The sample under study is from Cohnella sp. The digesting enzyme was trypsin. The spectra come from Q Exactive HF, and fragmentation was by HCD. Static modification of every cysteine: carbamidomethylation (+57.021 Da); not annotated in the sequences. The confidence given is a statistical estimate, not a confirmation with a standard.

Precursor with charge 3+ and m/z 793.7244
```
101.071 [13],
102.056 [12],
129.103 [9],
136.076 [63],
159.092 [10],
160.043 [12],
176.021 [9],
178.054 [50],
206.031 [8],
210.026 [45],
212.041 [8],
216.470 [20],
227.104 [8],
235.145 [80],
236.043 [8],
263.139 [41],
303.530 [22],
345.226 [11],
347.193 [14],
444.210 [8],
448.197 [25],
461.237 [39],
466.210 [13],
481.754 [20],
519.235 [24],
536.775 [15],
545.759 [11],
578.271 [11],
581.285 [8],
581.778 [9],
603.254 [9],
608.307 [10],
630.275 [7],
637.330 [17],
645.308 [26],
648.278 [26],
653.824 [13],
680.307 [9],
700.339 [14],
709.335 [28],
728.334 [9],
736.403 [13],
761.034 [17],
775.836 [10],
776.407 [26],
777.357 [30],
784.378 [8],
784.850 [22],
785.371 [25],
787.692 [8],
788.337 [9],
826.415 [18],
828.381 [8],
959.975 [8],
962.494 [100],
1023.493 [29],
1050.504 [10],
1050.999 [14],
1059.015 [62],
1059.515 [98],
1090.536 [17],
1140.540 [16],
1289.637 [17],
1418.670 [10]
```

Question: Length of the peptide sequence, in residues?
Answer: A total of 21 residues.

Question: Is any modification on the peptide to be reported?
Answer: Modifications to report: none.

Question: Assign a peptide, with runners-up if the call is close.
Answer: VYAGAEHPHQAQQPEVYELRG
Chance of being right: 0.99
Other candidates: n/a

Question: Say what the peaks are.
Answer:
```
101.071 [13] [immonium Q],
102.056 [12] [immonium E],
129.103 [9] [n/a],
136.076 [63] [immonium Y],
159.092 [10] [n/a],
160.043 [12] [n/a],
176.021 [9] [n/a],
178.054 [50] [n/a],
206.031 [8] [n/a],
210.026 [45] [n/a],
212.041 [8] [n/a],
216.470 [20] [n/a],
227.104 [8] [int(PE)],
235.145 [80] [a_2+],
236.043 [8] [n/a],
263.139 [41] [b_2+],
303.530 [22] [n/a],
345.226 [11] [y_3+],
347.193 [14] [n/a],
444.210 [8] [n/a],
448.197 [25] [n/a],
461.237 [39] [n/a],
466.210 [13] [n/a],
481.754 [20] [y_8++],
519.235 [24] [n/a],
536.775 [15] [y_9-H2O++],
545.759 [11] [b_10++],
578.271 [11] [n/a],
581.285 [8] [b_11++],
581.778 [9] [n/a],
603.254 [9] [n/a],
608.307 [10] [n/a],
630.275 [7] [n/a],
637.330 [17] [y_5+],
645.308 [26] [b_12++],
648.278 [26] [n/a],
653.824 [13] [n/a],
680.307 [9] [n/a],
700.339 [14] [b_13-H2O++],
709.335 [28] [b_13++],
728.334 [9] [b_7+],
736.403 [13] [y_6+],
761.034 [17] [n/a],
775.836 [10] [n/a],
776.407 [26] [n/a],
777.357 [30] [n/a],
784.378 [8] [n/a],
784.850 [22] [n/a],
785.371 [25] [n/a],
787.692 [8] [n/a],
788.337 [9] [n/a],
826.415 [18] [y_14++],
828.381 [8] [n/a],
959.975 [8] [n/a],
962.494 [100] [y_8+],
1023.493 [29] [y_18++],
1050.504 [10] [y_19-NH3++],
1050.999 [14] [y_19-NH3++ iso1],
1059.015 [62] [y_19++],
1059.515 [98] [y_19++ iso1],
1090.536 [17] [y_9+],
1140.540 [16] [y_20++],
1289.637 [17] [y_11+],
1418.670 [10] [n/a]
```

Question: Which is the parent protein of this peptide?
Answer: Large ribosomal subunit protein uL13 (rplM, A0ABT6T9B7, Cohnella hashimotonis), residues 125 to 145.

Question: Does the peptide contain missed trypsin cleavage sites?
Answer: 1 missed, following R20.

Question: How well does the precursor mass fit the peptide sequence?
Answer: Against the calculated m/z of 793.7207, the error is +4.6 ppm.